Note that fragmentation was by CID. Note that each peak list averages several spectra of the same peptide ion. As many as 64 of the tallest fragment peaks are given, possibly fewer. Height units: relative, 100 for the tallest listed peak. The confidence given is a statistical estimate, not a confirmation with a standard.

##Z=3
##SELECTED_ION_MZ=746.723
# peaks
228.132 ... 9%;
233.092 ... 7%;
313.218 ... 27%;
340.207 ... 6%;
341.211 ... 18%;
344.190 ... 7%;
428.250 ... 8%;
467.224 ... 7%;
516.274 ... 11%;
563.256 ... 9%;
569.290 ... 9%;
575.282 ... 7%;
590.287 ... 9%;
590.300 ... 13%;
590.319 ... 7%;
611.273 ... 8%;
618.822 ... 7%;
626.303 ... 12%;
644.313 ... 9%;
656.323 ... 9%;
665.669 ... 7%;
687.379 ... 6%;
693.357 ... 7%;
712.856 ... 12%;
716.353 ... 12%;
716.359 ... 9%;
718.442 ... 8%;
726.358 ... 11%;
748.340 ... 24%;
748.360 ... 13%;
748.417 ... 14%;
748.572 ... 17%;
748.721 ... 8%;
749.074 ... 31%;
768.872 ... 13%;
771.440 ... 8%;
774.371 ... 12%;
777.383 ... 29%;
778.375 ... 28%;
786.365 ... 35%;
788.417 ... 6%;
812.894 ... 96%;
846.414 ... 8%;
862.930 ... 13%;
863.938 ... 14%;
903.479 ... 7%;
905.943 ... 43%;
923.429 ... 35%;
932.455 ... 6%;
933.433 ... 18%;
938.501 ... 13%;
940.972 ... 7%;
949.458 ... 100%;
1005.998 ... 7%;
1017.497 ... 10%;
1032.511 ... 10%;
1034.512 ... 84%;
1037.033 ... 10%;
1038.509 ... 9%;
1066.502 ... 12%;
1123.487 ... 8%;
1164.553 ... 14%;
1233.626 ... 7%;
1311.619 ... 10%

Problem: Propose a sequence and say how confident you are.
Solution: AVGISSVAEIFQLHSETFFR (99%)

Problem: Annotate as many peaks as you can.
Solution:
- 949.46: y16++
- 812.89: y13++
- 1034.51: y18++
- 905.94: y15++
- 923.43: y7
- 786.37: y6
- 777.38: y12++
- 313.22: a4
- 341.21: b4
- 1164.55: y9
- 768.87: y12-NH3++
- 712.86: y11++
- 1311.62: y10
- 1032.51: b19++
- 656.32: y10++
- 228.13: b3
- 428.25: b5
- 1006.00: y17++
- 467.22: internal LHSE

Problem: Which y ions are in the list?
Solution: y6, y7, y9, y10, y11, y12, y13, y15, y16, y17 and y18.

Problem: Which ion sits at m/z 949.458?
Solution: The peak at m/z 949.458 is assigned to y16++, which represents the last 16 residues (SSVAEIFQLHSETFFR), charge 2+.

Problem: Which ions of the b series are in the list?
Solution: b3, b4, b5 and b19.

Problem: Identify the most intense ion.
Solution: That's y16++ at m/z 949.458, in other words the last 16 residues (SSVAEIFQLHSETFFR), charge 2+.